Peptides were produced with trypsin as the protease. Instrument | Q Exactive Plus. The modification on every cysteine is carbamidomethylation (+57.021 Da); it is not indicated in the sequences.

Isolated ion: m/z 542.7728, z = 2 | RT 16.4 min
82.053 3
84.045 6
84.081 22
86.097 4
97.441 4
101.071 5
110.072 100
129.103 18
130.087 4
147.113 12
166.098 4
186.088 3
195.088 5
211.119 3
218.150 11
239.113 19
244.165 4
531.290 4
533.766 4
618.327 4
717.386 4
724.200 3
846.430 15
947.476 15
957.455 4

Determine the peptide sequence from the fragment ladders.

Taking the precursor at m/z 542.7728 with its charge of 2+, we get a neutral mass of 1083.531 Da.

Beginning at water plus a proton (19.018), read the y ions from the C-terminus:
y1 147.113: +128.095 = K
y2 218.150: +71.037 = A
y ion 531.290: +313.140 = an unresolved gap
y ion 618.327: +87.037 = S
y ion 717.386: +99.059 = V
y ion 846.430: +129.044 = E
y ion 947.476: +101.046 = T
Whole peptide (MH+) minus the last y ion: 137.06 = H

Combined: HTEVS[313.140]AK. These steps give only the mass of each gap.

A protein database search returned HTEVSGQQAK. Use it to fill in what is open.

313.140: GQQ, 313.139 by calculation
Total: 1083.531 Da calculated, 1083.531 Da from the precursor.

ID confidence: 99%
Assigned peaks: H immonium 110.072 | K-NH3 immonium 84.081 | b2 239.113 | y1-H2O 129.103 | y9 947.476 | y8 846.430 | y1 147.113 | y2 218.150 | E-H2O immonium 84.045 | Q immonium 101.071 | y5 531.290 | y6 618.327 | y1-NH3 130.087 | y7 717.386 | p-H2O++ 533.766 | internal-GQ 186.088 | a2 211.119